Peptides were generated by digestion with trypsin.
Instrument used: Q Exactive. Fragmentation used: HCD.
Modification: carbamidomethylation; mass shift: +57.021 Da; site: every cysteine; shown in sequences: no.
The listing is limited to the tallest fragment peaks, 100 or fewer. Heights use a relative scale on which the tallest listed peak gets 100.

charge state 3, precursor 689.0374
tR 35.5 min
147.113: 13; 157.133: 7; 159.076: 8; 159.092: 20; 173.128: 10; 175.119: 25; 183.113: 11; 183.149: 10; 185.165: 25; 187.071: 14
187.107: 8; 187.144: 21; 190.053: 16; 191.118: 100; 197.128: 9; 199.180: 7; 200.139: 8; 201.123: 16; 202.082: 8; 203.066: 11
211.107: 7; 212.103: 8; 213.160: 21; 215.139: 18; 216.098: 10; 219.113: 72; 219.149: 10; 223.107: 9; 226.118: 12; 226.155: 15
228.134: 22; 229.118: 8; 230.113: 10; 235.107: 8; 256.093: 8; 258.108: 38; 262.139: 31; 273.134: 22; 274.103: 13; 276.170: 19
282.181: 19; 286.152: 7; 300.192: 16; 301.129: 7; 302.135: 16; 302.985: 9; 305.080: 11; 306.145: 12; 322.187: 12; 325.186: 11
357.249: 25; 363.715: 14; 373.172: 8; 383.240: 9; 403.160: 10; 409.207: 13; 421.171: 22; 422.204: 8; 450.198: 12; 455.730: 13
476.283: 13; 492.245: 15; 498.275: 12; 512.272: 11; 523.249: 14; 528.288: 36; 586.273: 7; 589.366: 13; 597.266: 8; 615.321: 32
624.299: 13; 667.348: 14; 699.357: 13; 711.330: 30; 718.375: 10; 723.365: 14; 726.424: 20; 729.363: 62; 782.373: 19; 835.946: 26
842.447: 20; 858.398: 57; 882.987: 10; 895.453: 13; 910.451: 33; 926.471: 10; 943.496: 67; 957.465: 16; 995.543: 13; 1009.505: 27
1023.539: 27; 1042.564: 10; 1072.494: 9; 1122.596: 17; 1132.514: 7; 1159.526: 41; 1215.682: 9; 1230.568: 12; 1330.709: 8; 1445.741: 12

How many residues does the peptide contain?
17 residues in total.

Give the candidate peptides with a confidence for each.
NWERLPNLVTLNSPQQR (0.99)

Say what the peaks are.
y(1) 175.119
y(4) 528.288
y(5) 615.321
y(6) 729.363
y(7) 842.447
y(8) 943.496
y(9) 1042.564
y(15)++ 882.987
b(2) 301.129
b(4) 586.273
b(5) 699.357
b(7) 910.451
b(7)++ 455.730
b(8) 1023.539
b(8)++ 512.272
b(9) 1122.596
y(2)-NH3 286.152
y(8)-NH3 926.471
a(2) 273.134
a(8) 995.543
int. LPN 325.186
imm W 159.092

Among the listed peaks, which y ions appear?
y1, y4, y5, y6, y7, y8, y9 and y15.

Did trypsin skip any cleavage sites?
1, namely after R4.